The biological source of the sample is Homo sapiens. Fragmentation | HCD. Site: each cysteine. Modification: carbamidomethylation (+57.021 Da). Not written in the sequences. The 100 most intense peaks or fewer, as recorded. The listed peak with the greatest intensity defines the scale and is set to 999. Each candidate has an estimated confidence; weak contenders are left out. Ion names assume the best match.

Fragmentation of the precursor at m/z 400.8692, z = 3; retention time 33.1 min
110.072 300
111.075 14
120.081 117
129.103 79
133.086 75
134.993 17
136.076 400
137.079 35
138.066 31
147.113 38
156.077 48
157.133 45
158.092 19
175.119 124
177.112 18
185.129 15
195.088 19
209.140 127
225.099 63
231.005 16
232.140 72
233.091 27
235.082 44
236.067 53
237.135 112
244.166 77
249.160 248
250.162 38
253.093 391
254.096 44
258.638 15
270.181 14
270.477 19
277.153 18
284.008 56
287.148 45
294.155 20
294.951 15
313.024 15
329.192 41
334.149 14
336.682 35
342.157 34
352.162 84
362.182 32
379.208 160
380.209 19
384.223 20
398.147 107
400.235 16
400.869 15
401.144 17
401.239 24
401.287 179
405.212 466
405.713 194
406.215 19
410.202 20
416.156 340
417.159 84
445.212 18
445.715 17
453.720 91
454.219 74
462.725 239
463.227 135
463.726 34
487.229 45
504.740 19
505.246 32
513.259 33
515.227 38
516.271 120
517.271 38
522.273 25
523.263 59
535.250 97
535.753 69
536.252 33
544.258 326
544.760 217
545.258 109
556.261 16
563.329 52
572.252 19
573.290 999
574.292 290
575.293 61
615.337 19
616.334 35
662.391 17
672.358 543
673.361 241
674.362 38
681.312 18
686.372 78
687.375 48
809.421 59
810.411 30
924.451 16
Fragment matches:
- 175.119: y1
- 232.140: y2
- 379.208: y3
- 516.271: y4
- 258.638: y4 2+
- 573.290: y5
- 287.148: y5 2+
- 672.358: y6
- 336.682: y6 2+
- 809.421: y7
- 405.212: y7 2+
- 270.477: y7 3+
- 924.451: y8
- 462.725: y8 2+
- 544.258: y9 2+
- 277.153: b2
- 158.092: y1-NH3
- 362.182: y3-NH3
- 556.261: y5-NH3
- 453.720: y8-H2O 2+
- 535.250: y9-H2O 2+
- 504.740: b9-H2O 2+
- 249.160: a2
- 400.869: p 3+
- 195.088: internal GH
- 209.140: internal HV-CO
- 225.099: internal DH-CO
- 237.135: internal HV
- 253.093: internal DH
- 294.155: internal HVG
- 342.157: internal GHF
- 352.162: internal DHV
- 416.156: internal YDH
- 515.227: internal YDHV
- 110.072: H immonium
- 120.081: F immonium
- 136.076: Y immonium
- 111.075: H immonium iso1
- 137.079: Y immonium iso1
- 250.162: a2 iso1
- 254.096: internal DH iso1
- 380.209: y3 iso1
- 405.713: y7 2+ iso1
- 406.215: y7 2+ iso2
- 417.159: internal YDH iso1
- 454.219: y8-H2O 2+ iso1
- 463.227: y8 2+ iso1
- 463.726: y8 2+ iso2
- 517.271: y4 iso1
- 535.753: y9-H2O 2+ iso1
- 536.252: y9-H2O 2+ iso2
- 544.760: y9 2+ iso1
- 545.258: y9 2+ iso2
- 574.292: y5 iso1
- 575.293: y5 iso2
- 673.361: y6 iso1
- 674.362: y6 iso2
Best candidate: IYDHVGHFGR, 99%
Mods: none | Calculated mass: 1199.5836 Da | Source protein: Solute carrier family 22 member 16 (SLC22A16, Q86VW1) | Organism: Homo sapiens | Neutral mass: 1199.586 Da | Order taken from the database: none